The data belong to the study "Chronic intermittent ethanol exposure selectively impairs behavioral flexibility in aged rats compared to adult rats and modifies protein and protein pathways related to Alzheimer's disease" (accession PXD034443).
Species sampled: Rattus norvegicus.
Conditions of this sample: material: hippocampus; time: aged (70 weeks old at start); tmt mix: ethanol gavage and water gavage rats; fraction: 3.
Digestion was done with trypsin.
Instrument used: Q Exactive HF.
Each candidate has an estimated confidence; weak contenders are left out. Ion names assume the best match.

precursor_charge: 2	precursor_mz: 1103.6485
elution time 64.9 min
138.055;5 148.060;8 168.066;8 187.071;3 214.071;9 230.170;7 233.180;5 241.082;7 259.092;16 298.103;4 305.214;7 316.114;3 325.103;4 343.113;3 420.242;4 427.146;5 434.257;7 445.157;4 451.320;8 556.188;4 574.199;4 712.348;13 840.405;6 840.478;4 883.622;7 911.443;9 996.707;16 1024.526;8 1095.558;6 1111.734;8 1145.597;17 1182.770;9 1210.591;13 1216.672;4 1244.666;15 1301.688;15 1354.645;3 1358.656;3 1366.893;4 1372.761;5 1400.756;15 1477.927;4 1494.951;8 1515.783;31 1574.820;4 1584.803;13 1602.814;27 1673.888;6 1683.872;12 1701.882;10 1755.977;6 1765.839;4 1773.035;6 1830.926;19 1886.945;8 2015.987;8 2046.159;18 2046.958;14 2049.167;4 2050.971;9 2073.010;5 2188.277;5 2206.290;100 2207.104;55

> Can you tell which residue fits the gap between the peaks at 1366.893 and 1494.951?
The spacing comes out at 128.058. That corresponds to glutamine (Q), residue mass 128.059.

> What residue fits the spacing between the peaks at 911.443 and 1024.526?
Difference 113.083, in line with leucine or isoleucine (L/I) (residue mass 113.084).

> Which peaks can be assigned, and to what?
intact tag (305.214), b1 (434.257), y1 (451.320), b3 (712.348), b4 (840.405), y2 (883.622), b5 (911.443), y3 (996.707), b6 (1024.526), b7 (1095.558), y4 (1111.734), y5 (1182.770), b8 (1210.591), y7 (1366.893), y8-NH3 (1477.927), y8 (1494.951), b10 (1755.977), y10 (1773.035), precursor (2206.290)

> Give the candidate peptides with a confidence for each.
[TMTpro]-EYDQALADLK[TMTpro]K[TMTpro]
Estimated confidence: 0.99
Not ruled out: none found

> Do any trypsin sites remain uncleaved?
1 found, after K10.